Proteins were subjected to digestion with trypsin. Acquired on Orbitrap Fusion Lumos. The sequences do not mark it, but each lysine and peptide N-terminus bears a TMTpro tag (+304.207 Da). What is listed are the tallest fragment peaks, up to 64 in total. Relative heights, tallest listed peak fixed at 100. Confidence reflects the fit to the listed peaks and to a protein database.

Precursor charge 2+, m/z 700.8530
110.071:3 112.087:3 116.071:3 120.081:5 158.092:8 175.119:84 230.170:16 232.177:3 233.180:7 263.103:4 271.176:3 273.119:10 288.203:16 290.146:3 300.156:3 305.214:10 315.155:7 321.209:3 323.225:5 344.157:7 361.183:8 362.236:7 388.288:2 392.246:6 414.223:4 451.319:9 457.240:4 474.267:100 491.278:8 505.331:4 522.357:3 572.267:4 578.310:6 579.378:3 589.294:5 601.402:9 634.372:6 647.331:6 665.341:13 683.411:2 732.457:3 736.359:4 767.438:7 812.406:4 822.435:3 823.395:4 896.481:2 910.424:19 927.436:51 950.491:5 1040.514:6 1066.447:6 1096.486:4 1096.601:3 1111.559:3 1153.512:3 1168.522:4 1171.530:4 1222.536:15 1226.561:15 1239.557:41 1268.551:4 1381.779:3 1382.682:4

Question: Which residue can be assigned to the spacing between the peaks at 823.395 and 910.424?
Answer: The interval measures 87.029 and matches serine (S), residue mass 87.032.

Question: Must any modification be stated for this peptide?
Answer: Nope.

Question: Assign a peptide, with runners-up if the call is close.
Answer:
  GESSFDLADR [confident]

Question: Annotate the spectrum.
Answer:
175.119	y1
290.146	y2
361.183	y3
474.267	y4
589.294	y5
736.359	y6
823.395	y7
910.424	y8
362.236	b1
491.278	b2
578.310	b3
665.341	b4
812.406	b5
927.436	b6
1040.514	b7
1111.559	b8
158.092	y1-NH3
273.119	y2-NH3
344.157	y3-NH3
457.240	y4-NH3
572.267	y5-NH3
647.331	b4-H2O
263.103	internal FD
300.156	internal DLA
112.087	immonium R-NH3
120.081	immonium F
305.214	tag ion

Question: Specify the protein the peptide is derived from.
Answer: Extracellular superoxide dismutase [Cu-Zn] (Sod3, O09164), residues 23 to 32.

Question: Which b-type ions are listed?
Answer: b1, b2, b3, b4, b5, b6, b7 and b8.